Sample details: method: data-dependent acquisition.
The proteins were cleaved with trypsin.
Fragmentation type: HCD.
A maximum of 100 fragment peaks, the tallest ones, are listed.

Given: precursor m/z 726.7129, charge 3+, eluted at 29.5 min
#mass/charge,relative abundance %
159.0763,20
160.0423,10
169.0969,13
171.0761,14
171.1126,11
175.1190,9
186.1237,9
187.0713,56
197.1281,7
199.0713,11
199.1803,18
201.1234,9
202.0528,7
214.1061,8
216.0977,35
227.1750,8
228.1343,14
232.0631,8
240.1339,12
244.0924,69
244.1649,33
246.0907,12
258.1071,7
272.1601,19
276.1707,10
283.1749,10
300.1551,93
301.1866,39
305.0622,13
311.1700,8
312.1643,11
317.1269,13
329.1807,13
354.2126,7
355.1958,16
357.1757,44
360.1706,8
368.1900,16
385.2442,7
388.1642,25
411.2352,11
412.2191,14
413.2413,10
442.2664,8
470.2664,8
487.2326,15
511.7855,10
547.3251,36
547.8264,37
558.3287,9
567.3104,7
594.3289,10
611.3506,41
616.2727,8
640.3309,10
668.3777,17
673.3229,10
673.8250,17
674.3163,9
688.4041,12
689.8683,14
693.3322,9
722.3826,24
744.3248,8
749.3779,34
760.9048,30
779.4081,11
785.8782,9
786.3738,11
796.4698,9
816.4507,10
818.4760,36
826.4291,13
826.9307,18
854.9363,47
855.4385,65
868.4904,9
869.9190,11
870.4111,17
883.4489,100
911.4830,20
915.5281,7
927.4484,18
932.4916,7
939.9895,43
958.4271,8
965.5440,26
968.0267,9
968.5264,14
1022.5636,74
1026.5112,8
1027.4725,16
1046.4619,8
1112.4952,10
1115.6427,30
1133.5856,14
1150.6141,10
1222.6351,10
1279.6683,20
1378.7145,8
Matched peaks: {"a2": 159.0763, "y1-H2O": 186.1237, "b2": 187.0713, "internal-LGG": 228.1343, "internal-PAA": 240.1339, "internal-GGM": 246.0907, "a3": 272.1601, "y2-H2O": 283.1749, "b3": 300.1551, "y2": 301.1866, "internal-GGMA": 317.1269, "internal-PEK": 355.1958, "internal-VEQ": 357.1757, "internal-PAAQ": 368.1900, "a4": 385.2442, "y3-H2O": 411.2352, "y3-NH3": 412.2191, "b4": 413.2413, "a5": 442.2664, "b5": 470.2664, "y9²⁺": 511.7855, "y10-NH3²⁺": 567.3104, "internal-PEKPAA": 594.3289, "y11²⁺": 640.3309, "y6": 668.3777, "y12²⁺": 689.8683, "y14²⁺": 760.9048, "y7": 796.4698, "y15²⁺": 826.4291, "y15²⁺ M+1": 826.9307, "y16²⁺": 854.9363, "y16²⁺ M+1": 855.4385, "y17²⁺": 883.4489, "y18²⁺": 939.9895, "y9": 1022.5636, "y10-NH3": 1133.5856, "y10": 1150.6141, "y11": 1279.6683, "y12": 1378.7145}
Suggested sequence: GEILGGMAAVEQPEKPAAQPK[Carbamidomethyl] (weak, 60%); GEILGGMAAVEQPEK[Carbamidomethyl]PAAQPK (very weak, 15%)
Positional isomers that this scan does not fully resolve.
Precursor neutral mass: 2177.117 Da